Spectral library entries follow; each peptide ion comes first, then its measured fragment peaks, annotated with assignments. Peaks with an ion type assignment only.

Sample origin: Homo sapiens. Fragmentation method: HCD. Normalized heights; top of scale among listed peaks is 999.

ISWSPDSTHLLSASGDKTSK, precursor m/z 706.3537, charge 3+
    110.071=431 (imm(H))
    129.102=168 (y(1)-H2O)
    130.086=110 (y(1)-NH3)
    147.112=125 (y(1))
    159.091=999 (imm(W))
    173.128=227 (a(2))
    201.123=217 (b(2))
    251.150=250 (int. HL)
    274.119=110 (int. SW)
    335.193=125 (y(3))
    463.285=95 (y(4))
    651.309=106 (int. PDSTHL)
    722.364=153 (y(7))
    793.406=89 (y(8))
    813.406=86 (y(16)-H2O(2+))
    822.412=334 (y(16)(2+))
    865.927=180 (y(17)(2+))
    880.441=341 (y(9))
    993.520=246 (y(10))
    1106.608=142 (y(11))
Assignment confidence: 0.99

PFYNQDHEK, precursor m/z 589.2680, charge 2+
    110.072=318 (imm(H))
    120.081=216 (imm(F))
    129.103=179 (y(1)-H2O)
    130.086=83 (y(1)-NH3)
    136.076=153 (imm(Y))
    147.113=180 (y(1))
    217.134=999 (a(2))
    245.128=482 (b(2))
    258.145=97 (y(2)-H2O)
    267.109=95 (int. HE)
    276.155=83 (y(2))
    413.213=303 (y(3))
    522.237=41 (b(4))
    528.242=110 (y(4))
    753.325=39 (y(6)-NH3)
    770.348=290 (y(6))
    915.396=91 (y(7)-H2O)
    916.384=78 (y(7)-NH3)
    933.405=766 (y(7))
    1062.470=37 (y(8)-H2O)
    1080.471=343 (y(8))
Assignment confidence: 0.99

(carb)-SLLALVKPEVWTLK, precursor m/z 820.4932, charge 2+
    129.102=310 (y(1)-H2O)
    130.086=102 (y(1)-NH3)
    147.113=203 (y(1))
    159.091=155 (imm(W))
    185.128=95 (int. LA)
    226.118=857 (b(2)-H2O)
    227.102=75 (int. PE)
    244.129=460 (b(2))
    260.196=155 (y(2))
    298.212=124 (int. LLA)
    326.170=191 (int. PEV)
    329.218=128 (a(3))
    357.212=982 (b(3))
    361.244=137 (y(3))
    428.249=999 (b(4))
    454.264=95 (int. VKPE)
    512.250=91 (int. PEVW)
    541.333=207 (b(5))
    547.322=152 (y(4))
    613.297=80 (int. PEVWT)
    646.392=95 (y(5))
    854.475=100 (y(7)-H2O)
    872.486=638 (y(7))
    1000.581=270 (y(8))
    1099.650=224 (y(9))
    1212.734=155 (y(10))
    1283.771=178 (y(11))
Assignment confidence: 0.99

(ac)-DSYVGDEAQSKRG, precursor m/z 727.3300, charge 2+
    101.071=26 (imm(Q))
    136.076=457 (imm(Y))
    217.082=81 (a(2))
    227.066=185 (b(2)-H2O)
    245.077=308 (b(2))
    380.145=183 (a(3))
    390.129=324 (b(3)-H2O)
    408.140=276 (b(3))
    447.268=69 (y(4))
    474.231=59 (y(9)(2+))
    507.206=42 (b(4))
    523.764=88 (y(10)(2+))
    575.326=70 (y(5))
    605.293=32 (y(11)(2+))
    646.363=131 (y(6))
    718.822=38 (precursor-NH3(2+))
    775.405=181 (y(7))
    890.432=133 (y(8))
    929.436=35 (y(9)-H2O)
    930.423=40 (y(9)-NH3)
    947.454=999 (y(9))
    1046.524=403 (y(10))
Assignment confidence: 0.99

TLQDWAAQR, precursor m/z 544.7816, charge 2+
    158.093=24 (y(1)-NH3)
    159.093=84 (imm(W))
    175.120=179 (y(1))
    187.146=999 (a(2))
    200.104=18 (int. AQ)
    215.141=142 (b(2))
    242.151=22 (int. LQ)
    244.095=96 (int. QD)
    286.153=66 (y(2)-NH3)
    303.180=93 (y(2))
    357.189=53 (y(3)-NH3)
    373.153=19 (int. DWA)
    374.217=292 (y(3))
    428.230=31 (y(4)-NH3)
    428.710=125 (y(7)-H2O(2+))
    430.175=20 (int. QDW)
    445.255=385 (y(4))
    614.308=40 (y(5)-NH3)
    631.336=777 (y(5))
    729.341=24 (y(6)-NH3)
    746.363=439 (y(6))
    856.412=75 (y(7)-H2O)
    857.400=173 (y(7)-NH3)
    874.423=415 (y(7))
Assignment confidence: 0.99